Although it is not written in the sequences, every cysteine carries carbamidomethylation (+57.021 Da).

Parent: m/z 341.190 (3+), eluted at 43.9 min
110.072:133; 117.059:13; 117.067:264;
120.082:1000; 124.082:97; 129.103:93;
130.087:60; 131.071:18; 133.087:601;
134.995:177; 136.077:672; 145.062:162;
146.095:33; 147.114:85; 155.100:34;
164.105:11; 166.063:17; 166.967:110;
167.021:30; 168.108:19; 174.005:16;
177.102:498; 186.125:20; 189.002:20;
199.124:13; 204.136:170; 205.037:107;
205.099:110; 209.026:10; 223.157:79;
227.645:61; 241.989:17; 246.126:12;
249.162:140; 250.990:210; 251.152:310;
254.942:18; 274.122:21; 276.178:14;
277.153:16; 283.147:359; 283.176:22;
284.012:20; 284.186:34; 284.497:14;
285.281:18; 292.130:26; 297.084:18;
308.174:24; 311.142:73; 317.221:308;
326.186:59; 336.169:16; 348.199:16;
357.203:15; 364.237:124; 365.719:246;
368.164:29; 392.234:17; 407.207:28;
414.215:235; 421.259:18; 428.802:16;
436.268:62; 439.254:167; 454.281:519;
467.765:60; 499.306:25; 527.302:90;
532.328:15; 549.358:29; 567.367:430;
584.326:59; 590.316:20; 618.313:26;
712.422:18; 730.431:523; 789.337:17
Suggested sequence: SGFYLHLGK
Confidence in the match: 99%
Formula: C49H72N12O12; Matched intensity: 76%; Organism: Homo sapiens
Explained peaks: 110.072 [immonium H], 117.067 [a2], 120.082 [immonium F], 129.103 [y1-H2O], 130.087 [y1-NH3], 136.077 [immonium Y], 145.062 [b2], 147.114 [y1], 177.102 [internal-GF-CO], 186.125 [y2-H2O], 204.136 [y2], 205.099 [internal-GF], 223.157 [internal-LH-CO], 227.645 [y4^2], 251.152 [internal-LH], 274.122 [b3-H2O], 283.147 [internal-FY-CO], 284.186 [y5^2], 292.130 [b3], 308.174 [internal-HLG], 311.142 [internal-FY], 317.221 [y3], 357.203 [y6-NH3^2], 364.237 [internal-LHL], 365.719 [y6^2], 368.164 [internal-GFY], 414.215 [internal-YLH], 421.259 [internal-LHLG], 436.268 [y4-H2O], 439.254 [y7^2], 454.281 [y4], 467.765 [y8^2], 527.302 [internal-YLHL], 567.367 [y5], 730.431 [y6]

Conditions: The material is from Homo sapiens. The peptides result from digestion with trypsin. The technique used to fragment the peptides was HCD.